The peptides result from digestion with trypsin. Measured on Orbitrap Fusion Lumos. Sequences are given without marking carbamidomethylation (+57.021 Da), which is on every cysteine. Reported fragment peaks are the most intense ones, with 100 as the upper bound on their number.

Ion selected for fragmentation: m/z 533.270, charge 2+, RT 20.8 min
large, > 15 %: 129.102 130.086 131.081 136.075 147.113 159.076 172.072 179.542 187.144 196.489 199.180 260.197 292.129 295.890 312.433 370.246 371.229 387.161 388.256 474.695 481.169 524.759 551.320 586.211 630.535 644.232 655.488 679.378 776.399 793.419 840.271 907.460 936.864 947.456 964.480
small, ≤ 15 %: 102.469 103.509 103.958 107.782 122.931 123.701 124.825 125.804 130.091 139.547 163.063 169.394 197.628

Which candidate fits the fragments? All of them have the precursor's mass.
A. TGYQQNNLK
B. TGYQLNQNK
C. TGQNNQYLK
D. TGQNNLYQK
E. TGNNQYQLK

E = TGNNQYQLK.

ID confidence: 99%
Labelled peaks: y1-H2O = 129.102; y1-NH3 = 130.086; a2 = 131.081; immonium Y = 136.075; y1 = 147.113; b2 = 159.076; int. GN = 172.072; y2 = 260.197; int. QY = 292.129; y3-H2O = 370.246; y3-NH3 = 371.229; b4 = 387.161; y3 = 388.256; p-NH3++ = 524.759; y4 = 551.320; y5 = 679.378; y6-NH3 = 776.399; y6 = 793.419; y7 = 907.460; y8-NH3 = 947.456; y8 = 964.480